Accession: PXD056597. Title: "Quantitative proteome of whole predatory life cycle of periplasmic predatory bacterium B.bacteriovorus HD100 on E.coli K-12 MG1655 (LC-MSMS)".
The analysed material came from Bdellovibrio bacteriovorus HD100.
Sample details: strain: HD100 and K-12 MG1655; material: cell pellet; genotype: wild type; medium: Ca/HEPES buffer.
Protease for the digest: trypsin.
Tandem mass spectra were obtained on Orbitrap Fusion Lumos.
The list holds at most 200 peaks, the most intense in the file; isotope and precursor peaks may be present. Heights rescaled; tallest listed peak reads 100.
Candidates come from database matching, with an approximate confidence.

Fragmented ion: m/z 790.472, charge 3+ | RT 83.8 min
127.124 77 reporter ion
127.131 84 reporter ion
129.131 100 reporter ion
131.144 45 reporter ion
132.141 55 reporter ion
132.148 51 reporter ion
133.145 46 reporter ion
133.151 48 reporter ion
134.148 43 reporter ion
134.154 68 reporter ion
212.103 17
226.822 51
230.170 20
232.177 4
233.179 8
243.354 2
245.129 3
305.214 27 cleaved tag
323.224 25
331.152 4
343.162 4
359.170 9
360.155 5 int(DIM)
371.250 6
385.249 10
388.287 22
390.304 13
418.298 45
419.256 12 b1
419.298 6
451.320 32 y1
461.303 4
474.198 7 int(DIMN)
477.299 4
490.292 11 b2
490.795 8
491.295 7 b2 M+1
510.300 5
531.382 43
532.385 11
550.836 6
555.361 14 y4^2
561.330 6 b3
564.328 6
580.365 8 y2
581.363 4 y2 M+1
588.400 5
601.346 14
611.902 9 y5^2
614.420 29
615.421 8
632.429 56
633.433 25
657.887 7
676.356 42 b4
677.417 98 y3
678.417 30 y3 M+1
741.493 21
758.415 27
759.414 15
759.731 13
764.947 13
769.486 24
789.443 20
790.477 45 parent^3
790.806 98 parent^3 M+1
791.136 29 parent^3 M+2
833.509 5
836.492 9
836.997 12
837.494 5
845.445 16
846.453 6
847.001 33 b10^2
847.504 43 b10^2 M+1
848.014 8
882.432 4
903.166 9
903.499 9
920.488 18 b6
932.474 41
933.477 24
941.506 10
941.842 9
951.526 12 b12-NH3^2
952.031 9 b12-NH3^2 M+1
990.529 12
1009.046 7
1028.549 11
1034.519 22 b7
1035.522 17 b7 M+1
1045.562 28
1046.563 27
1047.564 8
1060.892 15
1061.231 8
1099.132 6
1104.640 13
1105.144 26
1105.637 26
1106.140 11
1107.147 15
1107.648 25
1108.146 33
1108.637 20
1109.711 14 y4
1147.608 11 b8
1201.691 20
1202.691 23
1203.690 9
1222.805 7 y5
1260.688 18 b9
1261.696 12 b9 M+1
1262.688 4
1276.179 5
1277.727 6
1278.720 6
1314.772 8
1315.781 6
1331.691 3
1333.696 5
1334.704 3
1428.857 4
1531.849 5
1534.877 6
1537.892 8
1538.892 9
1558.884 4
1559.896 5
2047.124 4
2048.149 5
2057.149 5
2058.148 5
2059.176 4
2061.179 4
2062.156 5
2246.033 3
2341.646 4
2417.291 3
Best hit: [TMTpro]-NAADIMNLLK[TMTpro]PEK[TMTpro] - 99%
Modifications: a TMTpro tag on the N-terminus, a TMTpro tag on K10 and a TMTpro tag on K13 | Chemical formula: C87[13C]21H184N20[15N]6O29S | Backbone bonds with an ion: 11 of 12 | Taxon: Bdellovibrio bacteriovorus | Residues whose order the peaks leave open: I5-M6